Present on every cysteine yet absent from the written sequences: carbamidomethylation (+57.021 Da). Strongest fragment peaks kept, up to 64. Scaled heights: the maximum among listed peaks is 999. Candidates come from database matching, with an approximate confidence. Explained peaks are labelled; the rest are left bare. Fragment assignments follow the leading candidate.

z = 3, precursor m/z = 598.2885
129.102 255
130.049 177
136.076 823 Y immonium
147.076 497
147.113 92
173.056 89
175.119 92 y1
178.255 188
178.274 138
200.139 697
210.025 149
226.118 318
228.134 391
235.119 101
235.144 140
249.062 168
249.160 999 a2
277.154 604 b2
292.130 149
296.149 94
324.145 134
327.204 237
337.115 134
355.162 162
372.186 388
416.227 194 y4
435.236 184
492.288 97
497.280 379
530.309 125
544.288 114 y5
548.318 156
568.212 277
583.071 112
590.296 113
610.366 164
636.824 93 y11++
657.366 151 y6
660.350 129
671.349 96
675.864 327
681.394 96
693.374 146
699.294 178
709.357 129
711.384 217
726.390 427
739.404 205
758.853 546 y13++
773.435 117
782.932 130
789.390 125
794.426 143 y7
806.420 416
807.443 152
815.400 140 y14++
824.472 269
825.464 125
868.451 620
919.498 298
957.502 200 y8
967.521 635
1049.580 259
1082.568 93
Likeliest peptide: YLDEDTVYHLQPSGR (confidence 0.99)
Molecular formula: C79H117N21O27
Calculated monoisotopic mass: 1791.8428 Da
Backbone bonds with an ion: 9 of 14
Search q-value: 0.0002
Source protein: S-adenosylmethionine synthase isoform type-1 (Mat1a, Q91X83)
Residues: 236-250
Precursor neutral mass: 1791.844 Da
Order not fixed by the main ion series: D3-E4, D5-V7, P12-G14
Probably mixed in: IYLPHSLPQQ (2+), giving 147.076 y1, 372.186 y3, 711.384 b6, 806.420 y7, 824.472 b7, 919.498 y8, 1049.580 b9, 1082.568 y9

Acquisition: Origin (species): Mus musculus. Recorded for this sample: material: liver; time: adult; extract: 80S ribosome (monosome) proteins. Peptides were generated by digestion with trypsin. The instrument was Orbitrap Fusion Lumos, and the fragmentation method was HCD.